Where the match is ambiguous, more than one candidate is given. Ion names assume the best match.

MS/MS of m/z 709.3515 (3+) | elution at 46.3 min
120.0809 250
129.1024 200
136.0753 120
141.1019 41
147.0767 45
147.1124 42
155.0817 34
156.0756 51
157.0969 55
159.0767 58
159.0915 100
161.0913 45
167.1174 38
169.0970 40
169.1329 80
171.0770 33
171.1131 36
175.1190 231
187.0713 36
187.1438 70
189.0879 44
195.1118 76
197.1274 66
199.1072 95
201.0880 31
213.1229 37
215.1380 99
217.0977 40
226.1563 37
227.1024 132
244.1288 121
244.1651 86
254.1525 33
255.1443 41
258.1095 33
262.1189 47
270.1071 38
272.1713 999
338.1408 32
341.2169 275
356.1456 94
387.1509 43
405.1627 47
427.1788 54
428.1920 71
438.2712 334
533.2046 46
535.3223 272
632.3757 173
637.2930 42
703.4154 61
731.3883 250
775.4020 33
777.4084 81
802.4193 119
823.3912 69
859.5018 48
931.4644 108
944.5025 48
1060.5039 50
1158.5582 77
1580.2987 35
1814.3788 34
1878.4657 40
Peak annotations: 147.1124 y1+ +K, 244.1651 y2+ +P, 341.2169 y3+ +P, 171.1131 y3++, 438.2712 y4+ +P, 535.3223 y5+ +P, 632.3757 y6+ +P, 703.4154 y7+ +A, 859.5018 y9+ +GV, 189.0879 b2+ +TS, 405.1627 b4+ +SE, 129.1024 y1-H2O+, 226.1563 y2-H2O+, 171.0770 b2-H2O+, 258.1095 b3-H2O+, 387.1509 b4-H2O+, 161.0913 a2+, 120.0809 immonium F
Top hit: TSSEIANSFSDGAGVAPPPPPK
Confidence: 90%
Chemical formula: C93H144N24O33
Calculated mass: 2125.0328 Da
Matched intensity: 33%
Bonds covered: 10 of 21
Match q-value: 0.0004
Neutral mass: 2125.033 Da
Probably co-isolated: FNPEEAPSGMIAR [z=2] - 175.1190 y1+, 262.1189 b2+, 731.3883 y7+, 802.4193 y8+, 931.4644 y9+, 1060.5039 y10+

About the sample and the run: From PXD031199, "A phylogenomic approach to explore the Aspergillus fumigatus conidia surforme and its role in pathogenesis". Recorded for this sample: material: conidial surface peptides (trypsin shaving); medium: potato dextrose agar. Enzyme used for proteolysis: trypsin. Instrument = Q Exactive HF.